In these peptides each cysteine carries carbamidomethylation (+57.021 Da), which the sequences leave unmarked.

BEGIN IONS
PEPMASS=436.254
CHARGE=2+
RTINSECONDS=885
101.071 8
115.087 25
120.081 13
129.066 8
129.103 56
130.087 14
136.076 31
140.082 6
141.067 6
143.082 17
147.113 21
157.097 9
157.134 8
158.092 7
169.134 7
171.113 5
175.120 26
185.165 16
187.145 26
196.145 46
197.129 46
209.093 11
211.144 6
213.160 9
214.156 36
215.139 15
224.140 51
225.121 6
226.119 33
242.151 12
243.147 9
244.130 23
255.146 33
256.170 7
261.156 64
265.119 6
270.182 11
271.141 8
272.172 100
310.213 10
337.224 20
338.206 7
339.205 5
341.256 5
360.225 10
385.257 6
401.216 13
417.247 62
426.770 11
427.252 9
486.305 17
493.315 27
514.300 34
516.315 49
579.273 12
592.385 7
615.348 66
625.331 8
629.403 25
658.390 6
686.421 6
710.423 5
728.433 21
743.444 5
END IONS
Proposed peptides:
  QGSLTLPR	0.99
Mods: none; Formula: C37H66N12O12; Backbone bonds with an ion: 6 of 7; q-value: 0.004; Measured neutral mass: 870.493 Da; Stretches of unproven order: S3-L4
Explained peaks:
| m/z | ion |
|---|---|
| 101.071 | a1+ |
| 158.092 | a2+ |
| 175.120 | y1+ |
| 255.146 | y2-NH3+ |
| 272.172 | y2+ |
| 385.257 | y3+ |
| 427.252 | prec-H2O++ |
| 486.305 | y4+ |
| 686.421 | y6+ |
| 743.444 | y7+ |

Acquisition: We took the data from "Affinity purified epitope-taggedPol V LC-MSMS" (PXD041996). The sample derives from Arabidopsis thaliana. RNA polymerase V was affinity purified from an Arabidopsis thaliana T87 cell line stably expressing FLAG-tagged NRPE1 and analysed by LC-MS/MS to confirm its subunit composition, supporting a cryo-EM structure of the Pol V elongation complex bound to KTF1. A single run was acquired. Sample conditions: strain: T87 cell line; material: cultured cells; genotype: stably expressing 3xFLAG-10xHis-NRPE1 and GFP; extract: anti-FLAG affinity purified Pol V complex; medium: JPL3 medium. The sample was digested using trypsin. These are HCD spectra acquired on Q Exactive.